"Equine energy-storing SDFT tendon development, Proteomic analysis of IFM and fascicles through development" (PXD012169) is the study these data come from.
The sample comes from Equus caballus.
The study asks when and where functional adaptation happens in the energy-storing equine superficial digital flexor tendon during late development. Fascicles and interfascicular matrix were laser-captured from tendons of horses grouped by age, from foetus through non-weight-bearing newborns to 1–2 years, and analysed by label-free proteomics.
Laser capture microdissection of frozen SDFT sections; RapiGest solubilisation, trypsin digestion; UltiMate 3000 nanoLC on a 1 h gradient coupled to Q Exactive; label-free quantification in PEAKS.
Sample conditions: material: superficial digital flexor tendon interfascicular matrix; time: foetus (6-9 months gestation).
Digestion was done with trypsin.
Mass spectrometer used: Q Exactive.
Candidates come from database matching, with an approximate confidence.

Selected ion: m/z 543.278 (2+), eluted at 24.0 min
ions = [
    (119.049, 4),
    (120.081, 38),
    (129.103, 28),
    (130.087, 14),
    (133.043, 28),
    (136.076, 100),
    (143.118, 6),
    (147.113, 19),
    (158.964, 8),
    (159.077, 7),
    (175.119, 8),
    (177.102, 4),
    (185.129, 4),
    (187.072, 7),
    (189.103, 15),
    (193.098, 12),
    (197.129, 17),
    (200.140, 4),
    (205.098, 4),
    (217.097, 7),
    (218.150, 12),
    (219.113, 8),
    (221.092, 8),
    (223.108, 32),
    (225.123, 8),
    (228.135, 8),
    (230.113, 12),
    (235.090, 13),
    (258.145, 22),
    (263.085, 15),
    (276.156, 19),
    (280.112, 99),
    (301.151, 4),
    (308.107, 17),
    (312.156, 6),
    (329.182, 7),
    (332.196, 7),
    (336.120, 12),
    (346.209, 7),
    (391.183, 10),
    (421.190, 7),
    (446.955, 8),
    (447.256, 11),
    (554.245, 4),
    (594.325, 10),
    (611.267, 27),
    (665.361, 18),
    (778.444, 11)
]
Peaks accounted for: 280.112 a2, 120.081 imm F, 129.103 y1-18, 133.043 a1, 147.113 y1, 665.361 y6, 308.107 b2, 130.087 y1-17, 218.150 y2, 778.444 y7, 447.256 y4, 594.325 y5, 421.190 b3, 332.196 int FLA, 346.209 y3, 329.182 y3-17, 301.151 int TQA, 200.140 y2-18
Ranking:
1) C[+57.0215]FLAFTQAK 0.99
PTMs: carbamidomethylation on C1; Chemical formula: C50H76N12O13S; Intensity explained: 45%; Bond coverage: 7 of 8; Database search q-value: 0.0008; Protein: C-type lectin domain family 3 member B (CLEC3B, A0A3Q2GT53)